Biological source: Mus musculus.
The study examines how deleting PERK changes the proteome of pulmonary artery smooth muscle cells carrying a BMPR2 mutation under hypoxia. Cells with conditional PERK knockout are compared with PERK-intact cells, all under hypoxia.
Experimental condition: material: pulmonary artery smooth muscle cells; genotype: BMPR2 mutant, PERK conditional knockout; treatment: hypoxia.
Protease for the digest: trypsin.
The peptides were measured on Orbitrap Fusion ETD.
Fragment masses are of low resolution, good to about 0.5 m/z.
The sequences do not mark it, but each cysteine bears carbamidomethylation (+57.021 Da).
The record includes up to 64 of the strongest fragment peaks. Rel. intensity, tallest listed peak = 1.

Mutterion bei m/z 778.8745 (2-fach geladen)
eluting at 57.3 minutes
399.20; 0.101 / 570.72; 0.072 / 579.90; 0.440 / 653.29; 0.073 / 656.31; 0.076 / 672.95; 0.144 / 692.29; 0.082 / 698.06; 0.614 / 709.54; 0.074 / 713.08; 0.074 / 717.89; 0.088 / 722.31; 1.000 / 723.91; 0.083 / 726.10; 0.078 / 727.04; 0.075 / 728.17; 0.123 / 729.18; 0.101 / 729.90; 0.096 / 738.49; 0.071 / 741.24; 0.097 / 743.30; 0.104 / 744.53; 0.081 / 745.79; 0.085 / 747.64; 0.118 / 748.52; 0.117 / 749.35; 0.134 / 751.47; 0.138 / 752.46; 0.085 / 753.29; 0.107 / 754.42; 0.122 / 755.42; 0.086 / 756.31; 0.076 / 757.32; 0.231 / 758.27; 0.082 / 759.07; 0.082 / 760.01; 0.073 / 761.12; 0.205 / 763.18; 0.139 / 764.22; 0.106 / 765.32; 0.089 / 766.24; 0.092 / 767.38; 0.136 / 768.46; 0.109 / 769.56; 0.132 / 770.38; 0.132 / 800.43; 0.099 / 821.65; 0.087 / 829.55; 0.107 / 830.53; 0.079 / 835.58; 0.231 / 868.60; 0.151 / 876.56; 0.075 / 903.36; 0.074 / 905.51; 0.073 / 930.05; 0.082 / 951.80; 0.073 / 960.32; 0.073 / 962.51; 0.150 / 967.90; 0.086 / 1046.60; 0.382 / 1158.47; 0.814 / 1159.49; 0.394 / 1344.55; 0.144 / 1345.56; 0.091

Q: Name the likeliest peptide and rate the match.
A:
* VLGEPTCFSDYIR: 99%

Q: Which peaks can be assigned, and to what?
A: 399.20: b4, 570.72: y9-H2O++, 579.90: y9++, 653.29: y5, 672.95: y11++, 757.32: b7, 758.27: b7 13C, 800.43: y6, 960.32: y7, 1158.47: y9, 1159.49: y9 13C, 1344.55: y11, 1345.56: y11 13C

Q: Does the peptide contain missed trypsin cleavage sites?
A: Missed sites: 0.

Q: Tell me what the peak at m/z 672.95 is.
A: The ion y11++ gives the peak at m/z 672.95; it corresponds to the last 11 residues (GEPTCFSDYIR), charge 2+.